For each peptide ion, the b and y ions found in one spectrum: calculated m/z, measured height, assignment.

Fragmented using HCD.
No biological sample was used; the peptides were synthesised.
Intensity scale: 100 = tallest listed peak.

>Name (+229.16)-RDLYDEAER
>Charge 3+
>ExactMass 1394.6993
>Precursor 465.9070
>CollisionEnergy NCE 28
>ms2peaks
175.119[86] <y1>
193.639[7] <b1^2>
251.153[100] <b2^2>
304.162[6] <y2>
307.695[9] <b3^2>
310.138[2] <y5^2>
375.199[24] <y3>
389.226[11] <b4^2>
391.669[3] <y6^2>
446.740[94] <b5^2>
501.298[1] <b2>
504.241[37] <y4>
511.261[22] <b6^2>
546.780[13] <b7^2>
611.301[29] <b8^2>
619.268[18] <y5>
782.332[4] <y6>
895.416[6] <y7>

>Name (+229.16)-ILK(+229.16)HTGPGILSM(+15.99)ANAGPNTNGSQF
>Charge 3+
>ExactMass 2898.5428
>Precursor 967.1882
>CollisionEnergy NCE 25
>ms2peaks
294.145[19] <y2>
475.831[9] <b4^2>
526.355[8] <b5^2>
552.241[10] <y5>
554.866[6] <b6^2>
653.289[10] <y6>
688.445[28] <b9^2>
744.987[30] <b10^2>
788.503[11] <b11^2>
862.021[10] <b12^2>
897.539[34] <b13^2>
921.406[26] <y9>
954.561[68] <b14^2>
990.079[100] <b15^2>
992.443[9] <y10>
1018.590[83] <b16^2>
1124.138[21] <b18^2>
1174.662[13] <b19^2>
1231.683[23] <b20^2>
1260.194[11] <b21^2>
1303.710[15] <b22^2>

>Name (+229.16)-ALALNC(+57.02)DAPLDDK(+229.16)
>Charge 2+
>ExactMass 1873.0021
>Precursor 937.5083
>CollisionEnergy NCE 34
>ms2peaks
301.207[55] <b1>
376.276[100] <y1>
414.291[62] <b2>
485.328[75] <b3>
491.303[65] <y2>
598.413[36] <b4>
606.330[15] <y3>
712.456[19] <b5>
719.414[2] <y4>
816.466[45] <y5>
872.486[5] <b6>
887.504[42] <y6>
987.513[43] <b7>
1002.531[6] <y7>
1058.550[18] <b8>
1155.603[1] <b9>
1162.561[6] <y8>
1268.687[2] <b10>
1276.604[9] <y9>
1383.714[6] <b11>
1389.688[4] <y10>
1460.725[4] <y11>
1498.741[4] <b12>
1573.809[1] <y12>

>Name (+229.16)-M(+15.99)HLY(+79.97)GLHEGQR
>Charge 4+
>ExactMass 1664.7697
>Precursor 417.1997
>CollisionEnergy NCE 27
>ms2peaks
175.119[14] <y1>
257.636[23] <b2^2>
303.178[5] <y2>
313.654[24] <y5^2>
314.178[4] <b3^2>
360.199[70] <y3>
370.196[2] <y6^2>
377.206[6] <b1>
384.845[33] <y9^3>
393.186[21] <b7^3>
398.707[14] <y7^2>
430.531[7] <y10^3>
435.693[7] <b4^2>
436.200[10] <b8^3>
455.207[4] <b9^3>
464.203[28] <b5^2>
489.242[100] <y4>
514.265[34] <b2>
520.221[68] <y8^2>
576.763[41] <y9^2>
589.275[11] <b7^2>
626.300[10] <y5>
796.406[4] <y7>
1040.484[5] <b6>

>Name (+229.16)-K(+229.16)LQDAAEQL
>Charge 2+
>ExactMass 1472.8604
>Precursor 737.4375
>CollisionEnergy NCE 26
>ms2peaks
132.102[1] <y1>
260.160[11] <y2>
389.203[2] <y3>
472.302[72] <b4^2>
507.821[20] <b5^2>
531.277[1] <y5>
543.340[34] <b6^2>
587.428[7] <b1>
607.861[76] <b7^2>
671.890[100] <b8^2>
700.512[3] <b2>
828.571[3] <b3>
943.598[9] <b4>
1014.635[5] <b5>
1085.672[9] <b6>
1214.714[15] <b7>

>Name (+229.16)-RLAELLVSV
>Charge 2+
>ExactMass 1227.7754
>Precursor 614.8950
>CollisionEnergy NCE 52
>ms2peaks
118.086[16] <y1>
205.118[24] <y2>
350.221[100] <b4^2>
386.271[19] <b1>
406.763[16] <b5^2>
463.305[3] <b6^2>
499.355[5] <b2>
570.393[12] <b3>
699.435[82] <b4>
812.519[19] <b5>
925.603[4] <b6>

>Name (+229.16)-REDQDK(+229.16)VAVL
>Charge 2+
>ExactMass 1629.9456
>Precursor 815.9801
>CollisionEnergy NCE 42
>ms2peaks
231.170[15] <y2>
386.271[32] <b1>
437.217[7] <b5^2>
515.314[14] <b2>
615.846[41] <b6^2>
630.341[91] <b3>
665.380[34] <b7^2>
700.899[32] <b8^2>
750.433[8] <b9^2>
758.399[10] <b4>
758.534[23] <y5>
873.426[100] <b5>
1001.619[7] <y7>
1245.689[5] <y9>

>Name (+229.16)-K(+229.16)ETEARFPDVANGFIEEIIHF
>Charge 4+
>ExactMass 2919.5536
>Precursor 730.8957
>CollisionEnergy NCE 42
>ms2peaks
166.086[5] <y1>
294.218[5] <b1^2>
303.145[100] <y2>
358.739[8] <b2^2>
391.905[5] <b6^3>
409.263[4] <b3^2>
416.229[8] <y3>
473.784[11] <b4^2>
509.303[6] <b5^2>
511.621[43] <b9^3>
544.643[6] <b10^3>
568.322[21] <b11^3>
587.353[3] <b6^2>
587.428[3] <b1>
606.337[35] <b12^3>
625.344[100] <b13^3>
660.887[3] <b7^2>
674.367[33] <b14^3>
712.061[3] <b15^3>
755.076[6] <b16^3>
766.927[62] <b9^2>
816.461[11] <b10^2>
851.980[14] <b11^2>
900.483[4] <y7>
909.002[19] <b12^2>
937.512[87] <b13^2>
946.561[7] <b4>
1011.046[50] <b14^2>
1067.589[10] <b15^2>
1132.110[15] <b16^2>
1196.631[8] <b17^2>

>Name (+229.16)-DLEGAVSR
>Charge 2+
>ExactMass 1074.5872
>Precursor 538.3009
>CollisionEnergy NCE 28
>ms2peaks
175.119[100] <y1>
262.151[11] <y2>
345.197[82] <b1>
361.219[6] <y3>
432.257[5] <y4>
458.281[23] <b2>
489.278[81] <y5>
587.324[66] <b3>
618.321[17] <y6>
644.345[21] <b4>
715.382[70] <b5>
731.405[53] <y7>
814.451[63] <b6>
901.483[36] <b7>

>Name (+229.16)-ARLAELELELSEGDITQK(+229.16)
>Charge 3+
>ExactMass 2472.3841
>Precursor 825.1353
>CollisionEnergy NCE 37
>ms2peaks
301.207[2] <b1>
303.195[2] <y3^2>
321.218[1] <b4^2>
376.276[38] <y1>
385.740[12] <b5^2>
442.282[5] <b6^2>
504.334[25] <y2>
506.803[53] <b7^2>
563.345[33] <b8^2>
605.382[51] <y3>
627.866[100] <b9^2>
641.430[2] <b4>
684.408[26] <b10^2>
718.466[19] <y4>
727.924[13] <b11^2>
770.472[6] <b5>
792.446[6] <b12^2>
820.956[3] <b13^2>
833.493[8] <y5>
878.470[25] <b14^2>
883.556[3] <b6>
890.514[23] <y6>
935.012[2] <b15^2>
1012.599[16] <b7>
1019.557[8] <y7>
1106.589[15] <y8>
1125.683[4] <b8>
1219.673[4] <y9>
1254.725[13] <b9>
1348.716[2] <y10>
1367.810[3] <b10>